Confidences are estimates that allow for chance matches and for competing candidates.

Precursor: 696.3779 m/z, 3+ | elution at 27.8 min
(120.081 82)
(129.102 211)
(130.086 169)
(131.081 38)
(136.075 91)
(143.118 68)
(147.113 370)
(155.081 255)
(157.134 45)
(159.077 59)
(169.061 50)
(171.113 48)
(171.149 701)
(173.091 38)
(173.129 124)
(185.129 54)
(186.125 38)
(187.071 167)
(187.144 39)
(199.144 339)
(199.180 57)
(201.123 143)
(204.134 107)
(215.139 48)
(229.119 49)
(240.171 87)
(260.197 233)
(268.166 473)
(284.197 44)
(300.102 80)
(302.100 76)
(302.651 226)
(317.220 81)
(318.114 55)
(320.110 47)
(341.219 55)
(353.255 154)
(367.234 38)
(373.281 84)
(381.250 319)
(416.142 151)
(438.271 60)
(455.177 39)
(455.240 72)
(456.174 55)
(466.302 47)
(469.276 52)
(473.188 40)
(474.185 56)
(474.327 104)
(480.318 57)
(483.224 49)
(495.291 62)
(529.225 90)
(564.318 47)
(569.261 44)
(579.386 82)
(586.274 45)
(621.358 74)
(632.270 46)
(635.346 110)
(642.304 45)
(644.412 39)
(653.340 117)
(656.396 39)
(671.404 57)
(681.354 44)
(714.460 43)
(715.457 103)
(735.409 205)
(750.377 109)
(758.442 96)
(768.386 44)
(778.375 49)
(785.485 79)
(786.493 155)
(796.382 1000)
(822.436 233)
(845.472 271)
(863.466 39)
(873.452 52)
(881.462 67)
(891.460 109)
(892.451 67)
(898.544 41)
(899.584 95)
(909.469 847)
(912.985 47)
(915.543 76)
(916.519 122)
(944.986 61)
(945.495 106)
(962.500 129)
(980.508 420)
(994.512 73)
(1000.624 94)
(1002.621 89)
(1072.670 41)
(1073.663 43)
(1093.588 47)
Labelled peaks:
147.113  y1
260.197  y2
373.281  y3
187.144  y3^2
474.327  y4
621.358  y5
735.409  y6
822.436  y7
909.469  y8
455.240  y8^2
980.508  y9
1093.588  y10
944.986  y19^2
199.144  b2
466.302  b5
579.386  b6
994.512  b11
129.102  y1-H2O
130.086  y1-NH3
671.404  y6-CH4SO
758.442  y7-CH4SO
845.472  y8-CH4SO
891.460  y8-H2O
892.451  y8-NH3
962.500  y9-H2O
912.985  y19-CH4SO^2
171.149  a2
268.166  int. PGL
284.197  int. GLL
302.100  int. S[+27.9949]AD
341.219  int. GLLG
367.234  int. VPGL
381.250  int. PGLL
438.271  int. PGLLG
495.291  int. PGLLGG
945.495  y19^2 M+1
Leading candidate: VVPGLLGGS[+27.9949]ADLASSNM[+15.9949]TLLK
Posterior probability: 80%
Also possible: other, probability 20%

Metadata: Taxonomy: Brachypodium distachyon. Sample details: material: leaf; health: healthy; extract: co-immunoprecipitation eluate, in-gel trypsin digest. Proteins were digested with trypsin. Mass spectrometer Q Exactive HF, fragmentation HCD.